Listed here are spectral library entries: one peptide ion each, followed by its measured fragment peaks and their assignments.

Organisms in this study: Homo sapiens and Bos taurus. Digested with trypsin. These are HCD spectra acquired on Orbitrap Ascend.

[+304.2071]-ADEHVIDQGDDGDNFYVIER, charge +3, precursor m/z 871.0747
175.117	13	y1
267.106	6	internal-EH
365.193	12	?
379.190	100	b4++
414.728	6	?
417.241	9	y3
428.724	49	b5++
451.314	7	?
485.267	11	b6++
491.273	25	b2
516.314	9	y4
542.778	29	b7++
606.807	11	b8++
620.313	48	b3
679.373	8	y5
692.832	6	b10++
750.350	6	b11++
757.374	19	b4
836.386	5	b13++
856.436	11	b5
865.374	12	?
865.761	12	?
940.492	16	y7
966.928	6	b15++
967.442	7	?
1112.535	19	y9
1113.524	12	?
1227.567	11	y10
1228.497	13	?
1229.589	7	?
1342.605	8	y11
1343.561	6	?
1399.603	27	y12
1510.643	13	y13-NH3
1527.659	13	y13
1625.632	6	y14-NH3
1642.686	24	y14
1755.748	17	y15
1756.780	13	?
1757.819	8	?
Conf.: 99%